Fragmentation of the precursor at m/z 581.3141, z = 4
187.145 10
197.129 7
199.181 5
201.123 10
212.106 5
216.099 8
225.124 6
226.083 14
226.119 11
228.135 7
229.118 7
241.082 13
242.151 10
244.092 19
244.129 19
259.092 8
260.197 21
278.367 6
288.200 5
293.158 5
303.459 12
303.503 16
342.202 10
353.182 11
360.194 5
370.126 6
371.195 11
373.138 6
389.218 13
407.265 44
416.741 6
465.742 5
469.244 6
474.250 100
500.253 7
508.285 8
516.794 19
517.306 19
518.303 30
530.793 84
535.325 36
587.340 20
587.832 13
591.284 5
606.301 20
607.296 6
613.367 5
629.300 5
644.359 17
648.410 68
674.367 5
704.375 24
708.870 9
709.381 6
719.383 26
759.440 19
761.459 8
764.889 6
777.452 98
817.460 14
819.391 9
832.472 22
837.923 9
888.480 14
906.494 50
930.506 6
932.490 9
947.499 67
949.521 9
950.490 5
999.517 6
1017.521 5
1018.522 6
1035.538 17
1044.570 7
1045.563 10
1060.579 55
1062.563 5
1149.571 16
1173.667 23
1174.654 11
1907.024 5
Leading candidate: KDPQHIIDIINEEELQFLK
Confidence: 99%
Could also be: none
Monoisotopic mass: 2321.2267 Da
Precursor mass error: +0.3 ppm
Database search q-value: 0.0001
Order taken from the database: K1-D2, P3-Q4, L18-K19
Ion assignments: 260.20 is y2, 407.27 is y3, 535.33 is y4, 648.41 is y5, 777.45 is y6, 906.49 is y7, 1035.54 is y8, 1149.57 is y9, 244.13 is b2, 469.24 is b4, 606.30 is b5, 719.38 is b6, 360.19 is b6^2, 832.47 is b7, 416.74 is b7^2, 947.50 is b8, 474.25 is b8^2, 1060.58 is b9, 530.79 is b9^2, 1173.67 is b10, 587.34 is b10^2, 644.36 is b11^2, 708.87 is b12^2, 837.92 is b14^2, 518.30 is y4-17, 759.44 is y6-18, 888.48 is y7-18, 1017.52 is y8-18, 1018.52 is y8-17, 226.12 is b2-18, 465.74 is b8-17^2, 764.89 is b13-17^2, 201.12 is ID-28 internal, 216.10 is NE-28 internal, 226.08 is NE-18 internal, 228.14 is IN internal, 229.12 is ID internal, 241.08 is EE-18 internal, 242.15 is LQ internal, 244.09 is NE internal, 259.09 is EE internal, 342.20 is IID internal, 353.18 is ELQ-18 internal, 371.20 is ELQ internal, 373.14 is NEE internal, 389.22 is LQF internal, 704.38 is PQHIID internal

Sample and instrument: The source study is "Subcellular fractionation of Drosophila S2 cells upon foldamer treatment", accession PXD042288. The biological material was derived from Drosophila melanogaster. Sample conditions: material: cultured cells; medium: Schneider's Drosophila medium; time: 48 h. Cleaved with trypsin. Which instrument and fragmentation? Q Exactive HF and HCD.